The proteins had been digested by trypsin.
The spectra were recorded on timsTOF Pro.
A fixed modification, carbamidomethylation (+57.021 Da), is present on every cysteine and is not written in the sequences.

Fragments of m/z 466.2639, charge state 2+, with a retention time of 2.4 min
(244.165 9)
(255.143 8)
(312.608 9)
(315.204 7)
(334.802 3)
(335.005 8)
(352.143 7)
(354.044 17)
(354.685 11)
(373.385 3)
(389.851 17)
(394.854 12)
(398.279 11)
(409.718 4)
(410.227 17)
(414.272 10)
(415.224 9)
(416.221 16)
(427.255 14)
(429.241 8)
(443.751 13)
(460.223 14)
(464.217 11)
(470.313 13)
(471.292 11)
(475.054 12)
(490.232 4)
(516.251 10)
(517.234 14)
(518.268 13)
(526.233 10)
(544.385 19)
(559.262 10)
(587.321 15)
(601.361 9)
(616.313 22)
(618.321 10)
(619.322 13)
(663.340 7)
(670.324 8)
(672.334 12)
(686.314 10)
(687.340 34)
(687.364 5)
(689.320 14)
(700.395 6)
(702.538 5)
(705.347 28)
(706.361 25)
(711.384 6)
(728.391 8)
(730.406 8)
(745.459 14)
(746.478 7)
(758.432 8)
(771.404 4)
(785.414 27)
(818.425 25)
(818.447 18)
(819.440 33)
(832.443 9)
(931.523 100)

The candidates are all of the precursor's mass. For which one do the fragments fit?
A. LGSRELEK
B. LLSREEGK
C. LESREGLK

B = LLSREEGK.

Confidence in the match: 99%
Marked peaks: 618.321 y5; 705.347 y6 +S; 818.447 y7 +L; 409.718 y7^2; 470.313 b4; 728.391 b6 +EE; 785.414 b7 +G; 687.340 y6-18; 700.395 a6; 931.523 precursor